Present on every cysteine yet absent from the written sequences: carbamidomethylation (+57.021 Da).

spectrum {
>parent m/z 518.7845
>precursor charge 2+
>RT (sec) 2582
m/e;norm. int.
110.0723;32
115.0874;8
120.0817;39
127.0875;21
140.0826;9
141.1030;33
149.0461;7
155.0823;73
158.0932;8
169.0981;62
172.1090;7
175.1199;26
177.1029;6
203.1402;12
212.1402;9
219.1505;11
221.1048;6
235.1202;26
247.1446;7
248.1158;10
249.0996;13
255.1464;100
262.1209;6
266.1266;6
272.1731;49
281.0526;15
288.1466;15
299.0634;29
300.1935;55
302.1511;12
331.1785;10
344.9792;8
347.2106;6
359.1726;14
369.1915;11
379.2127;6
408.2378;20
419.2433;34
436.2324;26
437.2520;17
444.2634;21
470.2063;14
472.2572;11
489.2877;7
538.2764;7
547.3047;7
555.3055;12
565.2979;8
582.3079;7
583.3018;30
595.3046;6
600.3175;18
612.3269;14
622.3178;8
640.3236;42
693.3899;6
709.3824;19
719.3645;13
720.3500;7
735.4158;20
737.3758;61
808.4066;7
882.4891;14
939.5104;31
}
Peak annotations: [(203.1402, "y2 +AL"), (300.1935, "y3 +P"), (437.2520, "y4 +H"), (735.4158, "y7 +GLQ"), (882.4891, "y8 +F"), (939.5104, "y9 +G"), (155.0823, "b2 +PG"), (302.1511, "b3 +F"), (359.1726, "b4 +G"), (472.2572, "b5 +L"), (600.3175, "b6 +Q"), (737.3758, "b7 +H"), (369.1915, "b7(2+)"), (419.2433, "y4-H2O"), (582.3079, "b6-H2O"), (719.3645, "b7-H2O"), (720.3500, "b7-NH3"), (127.0875, "a2"), (331.1785, "a4"), (444.2634, "a5"), (709.3824, "a7"), (262.1209, "GFG internal"), (379.2127, "LQH internal"), (436.2324, "GLQH internal"), (110.0723, "imm H"), (120.0817, "imm F")]
First choice: PGFGLQHPAL - 99%
PTMs: none
Chemical formula: C49H73N13O12
Theoretical neutral mass: 1035.5502 Da
Explained intensity: 47%
Bonds covered: 8 of 9
From protein: Zinc finger and BTB domain-containing protein 39 (ZBTB39, O15060)
Stretches of unproven order: A9-L10

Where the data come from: The sample was sourced from Homo sapiens. Fragmented by HCD.